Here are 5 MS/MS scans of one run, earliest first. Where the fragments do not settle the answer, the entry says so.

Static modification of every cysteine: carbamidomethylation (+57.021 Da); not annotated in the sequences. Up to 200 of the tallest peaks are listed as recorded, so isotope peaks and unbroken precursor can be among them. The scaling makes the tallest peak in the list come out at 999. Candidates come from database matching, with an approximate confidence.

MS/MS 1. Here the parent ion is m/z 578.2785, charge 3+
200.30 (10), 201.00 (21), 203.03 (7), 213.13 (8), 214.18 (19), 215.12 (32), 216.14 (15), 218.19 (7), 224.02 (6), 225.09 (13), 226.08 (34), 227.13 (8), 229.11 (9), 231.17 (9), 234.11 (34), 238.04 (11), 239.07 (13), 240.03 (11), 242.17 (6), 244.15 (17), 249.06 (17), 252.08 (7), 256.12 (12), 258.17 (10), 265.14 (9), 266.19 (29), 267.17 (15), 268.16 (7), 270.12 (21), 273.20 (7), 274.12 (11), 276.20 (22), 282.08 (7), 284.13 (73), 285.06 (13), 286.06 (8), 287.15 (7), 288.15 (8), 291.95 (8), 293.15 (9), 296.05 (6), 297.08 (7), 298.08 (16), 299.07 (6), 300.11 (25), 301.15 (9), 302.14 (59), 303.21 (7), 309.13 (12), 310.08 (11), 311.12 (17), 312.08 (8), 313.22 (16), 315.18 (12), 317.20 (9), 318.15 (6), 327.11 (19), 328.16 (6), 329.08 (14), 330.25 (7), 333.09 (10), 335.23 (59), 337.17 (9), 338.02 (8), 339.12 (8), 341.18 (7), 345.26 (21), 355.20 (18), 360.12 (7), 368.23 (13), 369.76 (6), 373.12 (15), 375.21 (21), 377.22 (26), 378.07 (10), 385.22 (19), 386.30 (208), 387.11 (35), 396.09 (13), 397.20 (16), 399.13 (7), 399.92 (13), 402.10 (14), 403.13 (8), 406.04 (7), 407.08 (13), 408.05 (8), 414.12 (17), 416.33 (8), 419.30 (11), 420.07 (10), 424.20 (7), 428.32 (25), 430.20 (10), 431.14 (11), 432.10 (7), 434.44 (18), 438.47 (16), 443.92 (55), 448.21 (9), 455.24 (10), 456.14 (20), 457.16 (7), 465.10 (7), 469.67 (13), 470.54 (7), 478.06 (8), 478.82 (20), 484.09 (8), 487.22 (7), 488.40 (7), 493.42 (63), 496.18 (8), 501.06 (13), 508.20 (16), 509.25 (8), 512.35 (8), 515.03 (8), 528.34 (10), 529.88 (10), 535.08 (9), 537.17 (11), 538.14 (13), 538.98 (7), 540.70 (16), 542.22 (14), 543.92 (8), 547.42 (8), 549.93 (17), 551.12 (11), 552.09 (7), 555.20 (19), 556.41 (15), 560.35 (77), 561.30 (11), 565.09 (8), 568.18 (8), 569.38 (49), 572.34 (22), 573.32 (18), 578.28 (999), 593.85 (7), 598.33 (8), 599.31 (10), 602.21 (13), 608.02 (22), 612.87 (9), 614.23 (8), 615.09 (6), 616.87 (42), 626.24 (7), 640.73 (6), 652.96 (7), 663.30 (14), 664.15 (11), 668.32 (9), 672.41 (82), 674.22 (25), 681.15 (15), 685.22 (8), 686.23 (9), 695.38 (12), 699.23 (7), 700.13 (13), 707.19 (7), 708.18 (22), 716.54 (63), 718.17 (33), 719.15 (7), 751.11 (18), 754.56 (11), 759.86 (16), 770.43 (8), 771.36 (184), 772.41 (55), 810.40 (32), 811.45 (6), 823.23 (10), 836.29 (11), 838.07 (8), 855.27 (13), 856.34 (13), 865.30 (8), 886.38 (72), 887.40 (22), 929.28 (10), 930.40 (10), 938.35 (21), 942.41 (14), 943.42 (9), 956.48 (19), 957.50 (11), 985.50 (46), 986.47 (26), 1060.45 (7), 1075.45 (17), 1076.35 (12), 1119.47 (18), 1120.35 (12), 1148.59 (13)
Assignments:
  215.12 b2
  276.20 y2
  456.14 b7²⁺
  508.20 y4
  572.34 p-H2O³⁺
  708.18 y6
  810.40 y13²⁺
  938.35 y8
  1075.45 y9
  1076.35 y9 iso1
Call: LTEWKHDDSITMEK
Est. probability: 90%
Molecular formula: C75H117N19O26S
Share of listed intensity explained: 5%
Bonds covered: 8 of 13

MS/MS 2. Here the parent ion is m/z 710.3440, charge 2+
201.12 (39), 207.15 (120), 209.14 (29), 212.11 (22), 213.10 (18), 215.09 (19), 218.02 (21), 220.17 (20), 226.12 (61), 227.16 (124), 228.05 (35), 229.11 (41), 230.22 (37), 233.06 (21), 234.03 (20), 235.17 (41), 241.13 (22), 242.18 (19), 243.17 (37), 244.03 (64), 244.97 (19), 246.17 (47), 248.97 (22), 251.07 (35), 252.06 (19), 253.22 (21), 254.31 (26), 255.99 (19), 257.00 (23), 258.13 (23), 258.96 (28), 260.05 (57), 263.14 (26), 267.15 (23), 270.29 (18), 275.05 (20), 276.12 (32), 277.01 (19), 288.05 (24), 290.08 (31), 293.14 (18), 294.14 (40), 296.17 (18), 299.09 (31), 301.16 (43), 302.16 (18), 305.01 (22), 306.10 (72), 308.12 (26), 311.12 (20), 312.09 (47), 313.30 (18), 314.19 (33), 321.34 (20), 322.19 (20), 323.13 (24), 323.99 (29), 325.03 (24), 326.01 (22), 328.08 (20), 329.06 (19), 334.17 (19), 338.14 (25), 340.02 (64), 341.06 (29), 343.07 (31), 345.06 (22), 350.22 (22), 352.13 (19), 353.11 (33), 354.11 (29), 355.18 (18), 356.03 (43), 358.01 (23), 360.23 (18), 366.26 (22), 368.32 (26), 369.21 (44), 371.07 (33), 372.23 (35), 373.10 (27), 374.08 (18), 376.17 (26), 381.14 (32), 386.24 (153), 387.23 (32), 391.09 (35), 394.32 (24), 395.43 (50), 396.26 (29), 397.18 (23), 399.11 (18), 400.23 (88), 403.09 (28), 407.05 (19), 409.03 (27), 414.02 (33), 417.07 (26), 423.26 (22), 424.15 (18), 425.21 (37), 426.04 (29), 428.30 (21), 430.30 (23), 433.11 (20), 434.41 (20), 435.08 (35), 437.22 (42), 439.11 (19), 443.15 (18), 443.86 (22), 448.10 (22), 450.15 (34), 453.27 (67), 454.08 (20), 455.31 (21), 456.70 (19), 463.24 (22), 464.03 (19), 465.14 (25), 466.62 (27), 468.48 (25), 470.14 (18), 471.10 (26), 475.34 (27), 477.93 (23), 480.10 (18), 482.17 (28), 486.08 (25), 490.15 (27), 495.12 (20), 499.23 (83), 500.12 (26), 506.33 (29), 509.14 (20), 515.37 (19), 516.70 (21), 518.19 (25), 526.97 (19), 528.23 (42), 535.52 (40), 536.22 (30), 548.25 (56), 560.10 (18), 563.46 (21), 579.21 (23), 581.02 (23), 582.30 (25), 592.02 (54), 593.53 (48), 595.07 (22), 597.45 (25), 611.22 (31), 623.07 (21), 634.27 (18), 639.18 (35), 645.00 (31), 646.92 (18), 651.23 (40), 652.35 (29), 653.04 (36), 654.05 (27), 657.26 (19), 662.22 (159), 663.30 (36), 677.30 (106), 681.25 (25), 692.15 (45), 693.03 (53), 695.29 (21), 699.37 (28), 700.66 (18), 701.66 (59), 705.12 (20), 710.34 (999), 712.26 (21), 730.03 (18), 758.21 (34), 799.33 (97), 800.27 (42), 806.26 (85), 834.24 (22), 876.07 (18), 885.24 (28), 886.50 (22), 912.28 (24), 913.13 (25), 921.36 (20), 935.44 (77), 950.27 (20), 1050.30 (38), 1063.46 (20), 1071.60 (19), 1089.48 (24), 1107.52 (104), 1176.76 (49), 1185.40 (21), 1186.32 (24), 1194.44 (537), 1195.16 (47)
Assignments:
  226.12 b2-H2O
  227.16 b2-NH3
  244.03 b2
  294.14 y2
  340.02 b3-H2O
  453.27 b4-H2O
  471.10 b4
  592.02 y5
  1176.76 y10
Call: ENNIDEIGQLM(+15.99)K
Est. probability: 70%
Also possible: QNQVPLQEMGM(+15.99)K as its M+1 isotope 10%
The evidence is split between these peptides.

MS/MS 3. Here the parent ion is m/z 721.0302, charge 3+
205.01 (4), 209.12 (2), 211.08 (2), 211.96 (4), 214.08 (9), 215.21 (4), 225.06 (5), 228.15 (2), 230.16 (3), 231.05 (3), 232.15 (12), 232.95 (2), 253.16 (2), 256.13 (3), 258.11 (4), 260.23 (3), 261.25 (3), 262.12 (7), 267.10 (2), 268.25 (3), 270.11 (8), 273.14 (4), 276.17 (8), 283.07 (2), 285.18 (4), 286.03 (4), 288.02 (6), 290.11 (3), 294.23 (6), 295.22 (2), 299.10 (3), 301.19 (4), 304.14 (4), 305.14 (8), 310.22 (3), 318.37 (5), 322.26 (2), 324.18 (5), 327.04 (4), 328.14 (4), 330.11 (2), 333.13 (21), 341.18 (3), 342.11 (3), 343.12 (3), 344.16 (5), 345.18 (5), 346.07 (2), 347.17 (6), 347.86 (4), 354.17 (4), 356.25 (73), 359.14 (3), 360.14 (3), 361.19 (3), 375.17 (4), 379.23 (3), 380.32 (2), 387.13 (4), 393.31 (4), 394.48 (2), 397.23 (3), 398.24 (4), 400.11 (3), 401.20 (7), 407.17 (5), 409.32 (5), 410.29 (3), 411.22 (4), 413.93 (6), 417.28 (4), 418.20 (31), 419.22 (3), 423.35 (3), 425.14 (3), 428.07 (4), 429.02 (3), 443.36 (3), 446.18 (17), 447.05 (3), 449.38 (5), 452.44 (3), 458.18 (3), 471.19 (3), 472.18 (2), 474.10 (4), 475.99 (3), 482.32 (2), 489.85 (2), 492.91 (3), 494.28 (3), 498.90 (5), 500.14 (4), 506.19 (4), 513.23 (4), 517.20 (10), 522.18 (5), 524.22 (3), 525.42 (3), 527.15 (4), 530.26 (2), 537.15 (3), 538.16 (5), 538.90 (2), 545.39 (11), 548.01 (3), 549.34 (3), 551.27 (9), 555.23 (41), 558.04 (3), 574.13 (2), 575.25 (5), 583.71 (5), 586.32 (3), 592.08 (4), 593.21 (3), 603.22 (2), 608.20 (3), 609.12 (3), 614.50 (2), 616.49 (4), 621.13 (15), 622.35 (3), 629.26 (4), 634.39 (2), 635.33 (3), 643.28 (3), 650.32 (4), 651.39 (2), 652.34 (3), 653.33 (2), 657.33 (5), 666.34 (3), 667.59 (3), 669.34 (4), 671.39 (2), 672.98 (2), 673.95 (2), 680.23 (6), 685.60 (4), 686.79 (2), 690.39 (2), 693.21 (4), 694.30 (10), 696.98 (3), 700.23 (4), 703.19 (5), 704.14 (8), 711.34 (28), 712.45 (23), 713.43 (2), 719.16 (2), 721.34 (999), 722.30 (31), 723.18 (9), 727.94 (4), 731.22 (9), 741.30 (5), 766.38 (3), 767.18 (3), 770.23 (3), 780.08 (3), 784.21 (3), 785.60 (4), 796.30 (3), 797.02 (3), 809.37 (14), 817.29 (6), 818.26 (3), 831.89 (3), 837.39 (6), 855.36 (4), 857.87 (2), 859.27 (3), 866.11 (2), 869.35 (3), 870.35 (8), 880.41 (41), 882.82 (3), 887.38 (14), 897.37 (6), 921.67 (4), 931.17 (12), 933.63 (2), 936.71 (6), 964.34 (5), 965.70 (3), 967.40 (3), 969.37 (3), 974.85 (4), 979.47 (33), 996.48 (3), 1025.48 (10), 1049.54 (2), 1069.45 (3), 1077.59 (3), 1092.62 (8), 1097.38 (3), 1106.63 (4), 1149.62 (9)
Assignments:
  214.08 b3
  294.23 y2
  301.19 b4
  398.24 b5
  494.28 y4
  551.27 y5
  555.23 y14³⁺
  931.17 y16²⁺
  1077.59 y9
Call: AAASPTAHDVYLFHEGSLFK
Est. probability: 90%
Molecular formula: C100H145N25O29
Share of listed intensity explained: 4%
Bonds covered: 8 of 19

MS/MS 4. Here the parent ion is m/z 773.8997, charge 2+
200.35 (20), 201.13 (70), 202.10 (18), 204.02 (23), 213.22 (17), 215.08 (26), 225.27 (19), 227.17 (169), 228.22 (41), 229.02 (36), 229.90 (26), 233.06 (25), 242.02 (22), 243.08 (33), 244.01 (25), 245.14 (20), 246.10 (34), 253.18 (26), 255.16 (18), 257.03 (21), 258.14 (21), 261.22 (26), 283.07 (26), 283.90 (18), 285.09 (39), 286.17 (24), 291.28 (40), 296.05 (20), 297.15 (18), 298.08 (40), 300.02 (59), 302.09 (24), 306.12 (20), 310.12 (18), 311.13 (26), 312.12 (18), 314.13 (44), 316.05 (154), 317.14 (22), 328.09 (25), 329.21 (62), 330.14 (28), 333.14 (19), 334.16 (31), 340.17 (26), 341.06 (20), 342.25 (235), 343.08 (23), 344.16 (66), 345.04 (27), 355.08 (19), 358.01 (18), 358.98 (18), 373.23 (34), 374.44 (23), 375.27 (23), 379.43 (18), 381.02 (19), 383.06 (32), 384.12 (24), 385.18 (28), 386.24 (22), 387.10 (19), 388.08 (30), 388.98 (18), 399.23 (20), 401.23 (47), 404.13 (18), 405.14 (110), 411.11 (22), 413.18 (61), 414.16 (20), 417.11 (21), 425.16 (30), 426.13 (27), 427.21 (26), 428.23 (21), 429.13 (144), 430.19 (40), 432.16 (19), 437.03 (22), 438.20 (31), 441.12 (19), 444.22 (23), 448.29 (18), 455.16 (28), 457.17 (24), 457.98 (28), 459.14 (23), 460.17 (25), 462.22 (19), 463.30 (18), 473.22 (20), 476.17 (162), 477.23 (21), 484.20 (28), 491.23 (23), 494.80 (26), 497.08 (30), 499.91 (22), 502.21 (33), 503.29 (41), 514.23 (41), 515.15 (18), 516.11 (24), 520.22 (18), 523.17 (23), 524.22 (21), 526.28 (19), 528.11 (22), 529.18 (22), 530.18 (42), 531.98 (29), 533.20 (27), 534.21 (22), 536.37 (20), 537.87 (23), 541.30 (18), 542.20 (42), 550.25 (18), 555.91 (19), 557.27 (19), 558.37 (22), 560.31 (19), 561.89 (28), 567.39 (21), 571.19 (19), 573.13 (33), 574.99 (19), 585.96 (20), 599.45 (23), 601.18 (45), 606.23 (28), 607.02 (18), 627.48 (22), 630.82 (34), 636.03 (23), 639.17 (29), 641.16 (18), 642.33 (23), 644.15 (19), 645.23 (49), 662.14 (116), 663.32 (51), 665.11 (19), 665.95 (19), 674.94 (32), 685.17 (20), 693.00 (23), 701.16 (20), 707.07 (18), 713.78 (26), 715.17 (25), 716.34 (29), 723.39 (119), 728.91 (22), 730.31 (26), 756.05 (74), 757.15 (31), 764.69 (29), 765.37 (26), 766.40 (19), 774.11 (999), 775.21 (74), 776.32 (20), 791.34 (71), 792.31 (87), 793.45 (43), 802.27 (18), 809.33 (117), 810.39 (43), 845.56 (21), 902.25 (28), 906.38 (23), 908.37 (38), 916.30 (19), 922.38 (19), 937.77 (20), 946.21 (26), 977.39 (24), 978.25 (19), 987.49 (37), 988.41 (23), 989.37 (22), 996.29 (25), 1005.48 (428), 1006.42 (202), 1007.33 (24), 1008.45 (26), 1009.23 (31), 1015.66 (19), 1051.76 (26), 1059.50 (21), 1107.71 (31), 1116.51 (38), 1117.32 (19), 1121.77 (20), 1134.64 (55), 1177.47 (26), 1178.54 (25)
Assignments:
  204.02 y2
  227.17 b2
  314.13 a3
  342.25 b3
  385.18 a4
  405.14 y4
  413.18 b4
  414.16 b4 iso1
  476.17 y5
  477.23 y5 iso1
  503.29 y9²⁺
  514.23 a5
  542.20 b5
  645.23 y6-NH3
  662.14 y6
  663.32 y6 iso1
  791.34 y7-H2O
  792.31 y7-NH3
  793.45 y7-NH3 iso1
  809.33 y7
  810.39 y7 iso1
  908.37 y8
  987.49 y9-H2O
  1005.48 y9
  1006.42 y9 iso1
  1116.51 y10-H2O
  1117.32 y10-H2O iso1
  1134.64 y10
Call: LIDAEPVFWANSGK
Est. probability: 99%
Molecular formula: C72H107N17O21
Share of listed intensity explained: 29%
Bonds covered: 10 of 13

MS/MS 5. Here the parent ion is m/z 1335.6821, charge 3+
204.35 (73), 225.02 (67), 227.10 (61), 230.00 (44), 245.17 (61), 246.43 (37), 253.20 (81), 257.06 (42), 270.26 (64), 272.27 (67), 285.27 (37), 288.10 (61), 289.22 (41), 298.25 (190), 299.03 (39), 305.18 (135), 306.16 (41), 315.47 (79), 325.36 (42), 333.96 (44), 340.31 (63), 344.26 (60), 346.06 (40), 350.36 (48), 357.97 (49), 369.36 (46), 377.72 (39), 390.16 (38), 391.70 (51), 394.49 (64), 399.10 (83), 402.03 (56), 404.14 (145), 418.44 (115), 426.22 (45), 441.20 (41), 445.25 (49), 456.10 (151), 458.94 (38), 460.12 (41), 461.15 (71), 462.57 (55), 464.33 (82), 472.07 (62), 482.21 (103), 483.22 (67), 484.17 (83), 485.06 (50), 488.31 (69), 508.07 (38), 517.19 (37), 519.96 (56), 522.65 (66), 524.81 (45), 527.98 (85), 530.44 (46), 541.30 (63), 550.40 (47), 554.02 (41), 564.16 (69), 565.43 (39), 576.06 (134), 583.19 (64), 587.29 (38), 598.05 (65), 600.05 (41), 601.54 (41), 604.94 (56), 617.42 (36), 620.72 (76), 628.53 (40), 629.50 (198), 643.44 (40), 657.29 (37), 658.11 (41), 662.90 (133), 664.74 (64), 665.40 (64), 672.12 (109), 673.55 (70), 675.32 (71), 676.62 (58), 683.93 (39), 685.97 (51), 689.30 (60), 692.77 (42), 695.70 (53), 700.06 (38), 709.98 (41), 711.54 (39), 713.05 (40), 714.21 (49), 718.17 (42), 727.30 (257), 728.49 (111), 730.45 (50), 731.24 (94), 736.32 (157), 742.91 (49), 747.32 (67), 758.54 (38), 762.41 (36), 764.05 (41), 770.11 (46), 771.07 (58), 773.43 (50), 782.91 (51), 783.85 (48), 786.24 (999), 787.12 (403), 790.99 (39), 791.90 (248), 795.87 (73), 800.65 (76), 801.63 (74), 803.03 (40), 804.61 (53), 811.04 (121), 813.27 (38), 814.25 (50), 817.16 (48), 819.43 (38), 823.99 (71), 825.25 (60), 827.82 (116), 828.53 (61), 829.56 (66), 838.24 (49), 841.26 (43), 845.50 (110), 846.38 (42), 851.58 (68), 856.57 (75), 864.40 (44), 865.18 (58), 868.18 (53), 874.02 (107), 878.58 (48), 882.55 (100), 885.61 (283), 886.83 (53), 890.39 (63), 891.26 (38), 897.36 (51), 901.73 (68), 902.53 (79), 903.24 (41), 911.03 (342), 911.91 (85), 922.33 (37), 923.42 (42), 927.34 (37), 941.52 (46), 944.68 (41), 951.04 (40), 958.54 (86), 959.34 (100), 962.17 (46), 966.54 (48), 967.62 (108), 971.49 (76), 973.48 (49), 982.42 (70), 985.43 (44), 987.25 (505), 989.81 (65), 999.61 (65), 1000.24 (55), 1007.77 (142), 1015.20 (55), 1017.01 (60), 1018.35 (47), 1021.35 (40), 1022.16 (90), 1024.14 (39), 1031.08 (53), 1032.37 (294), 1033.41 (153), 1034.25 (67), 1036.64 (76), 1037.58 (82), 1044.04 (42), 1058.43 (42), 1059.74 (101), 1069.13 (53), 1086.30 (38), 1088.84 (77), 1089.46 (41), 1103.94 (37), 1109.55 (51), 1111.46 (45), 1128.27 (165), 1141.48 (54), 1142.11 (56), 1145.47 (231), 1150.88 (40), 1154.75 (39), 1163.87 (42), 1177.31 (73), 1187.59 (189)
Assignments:
  305.18 y3
  402.03 b4
  576.06 y6
  672.12 y7-NH3
  689.30 y7
  736.32 b13²⁺
  770.11 b7
  786.24 y8
  787.12 y8 iso1
  874.02 y17²⁺
  882.55 b15²⁺
  911.03 b16²⁺
  987.25 y19²⁺
  1000.24 b9
  1007.77 b18-H2O²⁺
  1032.37 y10
  1033.41 y10 iso1
  1128.27 b10
  1145.47 y11
Call: ESANPDRVMQELTEYGLVPEAWGGETIFVPLSALTGK
Est. probability: 90%
Molecular formula: C179H278N44O58S
Share of listed intensity explained: 27%
Bonds covered: 15 of 36

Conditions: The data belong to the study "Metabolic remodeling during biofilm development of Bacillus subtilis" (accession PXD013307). The sample material stems from Bacillus subtilis subsp. subtilis NCIB 3610 = ATCC 6051 = DSM 10. Sample details: strain: NCIB 3610; material: pellicle biofilm cells; time: 32 h. Digestion was done with trypsin. MS/MS fragmentation: HCD. Fragment m/z values are accurate only to about 0.5.